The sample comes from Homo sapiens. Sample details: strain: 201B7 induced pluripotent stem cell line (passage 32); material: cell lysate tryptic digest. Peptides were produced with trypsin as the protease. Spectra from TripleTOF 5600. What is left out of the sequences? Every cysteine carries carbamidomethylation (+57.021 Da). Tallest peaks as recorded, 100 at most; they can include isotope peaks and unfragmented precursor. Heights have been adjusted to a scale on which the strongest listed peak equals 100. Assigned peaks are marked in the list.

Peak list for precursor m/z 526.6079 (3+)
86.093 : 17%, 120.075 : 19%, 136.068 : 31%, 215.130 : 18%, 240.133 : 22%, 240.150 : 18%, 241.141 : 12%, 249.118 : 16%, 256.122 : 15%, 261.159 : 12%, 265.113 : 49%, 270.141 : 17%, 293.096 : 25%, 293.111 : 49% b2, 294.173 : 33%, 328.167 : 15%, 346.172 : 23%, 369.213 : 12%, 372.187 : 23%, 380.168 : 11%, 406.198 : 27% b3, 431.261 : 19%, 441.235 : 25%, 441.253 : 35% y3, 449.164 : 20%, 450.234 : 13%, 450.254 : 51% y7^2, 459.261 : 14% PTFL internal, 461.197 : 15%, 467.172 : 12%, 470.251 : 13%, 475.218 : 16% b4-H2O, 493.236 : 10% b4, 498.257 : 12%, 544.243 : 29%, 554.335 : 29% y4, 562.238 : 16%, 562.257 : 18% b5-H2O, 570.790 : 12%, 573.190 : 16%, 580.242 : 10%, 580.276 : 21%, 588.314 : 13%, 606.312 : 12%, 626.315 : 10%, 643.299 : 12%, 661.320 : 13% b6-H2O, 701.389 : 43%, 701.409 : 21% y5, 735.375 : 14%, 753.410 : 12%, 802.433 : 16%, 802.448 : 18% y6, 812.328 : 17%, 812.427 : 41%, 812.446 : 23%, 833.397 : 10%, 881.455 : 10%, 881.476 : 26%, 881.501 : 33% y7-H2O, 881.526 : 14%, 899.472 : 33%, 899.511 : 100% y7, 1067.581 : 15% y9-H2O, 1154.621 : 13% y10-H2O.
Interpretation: YEISSVPTFLFFK, firm
Modifications: none
Elemental formula: C79H112N14O20
Calculated mass: 1576.8177 Da
Mass error: -10.0 ppm
Species: Homo sapiens
Neutral mass: 1576.802 Da
Order taken from the database: Y1-E2, S5-V6, F11-K13